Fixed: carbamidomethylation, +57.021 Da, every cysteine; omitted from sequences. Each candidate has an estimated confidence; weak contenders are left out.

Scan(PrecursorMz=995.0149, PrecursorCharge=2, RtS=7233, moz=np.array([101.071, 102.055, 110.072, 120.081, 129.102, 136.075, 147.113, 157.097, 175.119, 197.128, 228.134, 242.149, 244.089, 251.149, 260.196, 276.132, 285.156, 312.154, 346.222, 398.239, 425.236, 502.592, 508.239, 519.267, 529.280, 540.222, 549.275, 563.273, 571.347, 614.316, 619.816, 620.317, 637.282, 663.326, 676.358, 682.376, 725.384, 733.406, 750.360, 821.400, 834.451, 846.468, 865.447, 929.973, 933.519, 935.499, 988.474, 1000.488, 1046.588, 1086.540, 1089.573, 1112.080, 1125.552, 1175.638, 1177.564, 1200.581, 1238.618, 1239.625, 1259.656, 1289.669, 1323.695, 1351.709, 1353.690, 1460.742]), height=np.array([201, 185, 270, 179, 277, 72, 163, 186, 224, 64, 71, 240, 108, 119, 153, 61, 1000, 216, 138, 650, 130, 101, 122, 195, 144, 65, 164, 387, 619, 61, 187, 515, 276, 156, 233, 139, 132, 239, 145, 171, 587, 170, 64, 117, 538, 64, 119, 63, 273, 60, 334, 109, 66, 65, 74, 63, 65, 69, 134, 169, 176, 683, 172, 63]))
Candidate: [+43.0058]-IQLMNSGIGWFQPDVLK
Assignment confidence: high
Could also be: none in contention
Mass error: -1.9 ppm
Share of listed intensity explained: 36%
Cleavages seen: 9 of 16
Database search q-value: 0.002
Source protein: BPI fold-containing family B member 1 (BPIFB1, Q8TDL5)
Position in protein: 407-423
Organism: Homo sapiens
Assigned peaks: immonium Q (101.071); immonium F (120.081); a1 (129.102); y1 (147.113); b1 (157.097); GIG internal (228.134); y2 (260.196); b2 (285.156); PDV internal (312.154); b3 (398.239); PDVL internal (425.236); b4 (529.280); y5 (571.347); y6-17 (682.376); y7 (846.468); y9 (1089.573); b10-18 (1125.552); y13 (1460.742)

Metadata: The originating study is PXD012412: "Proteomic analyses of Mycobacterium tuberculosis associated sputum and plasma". Species listed for the study: Mycobacterium tuberculosis and Homo sapiens. enzyme=trypsin. Spectra were acquired by HCD fragmentation; the instrument was Q Exactive.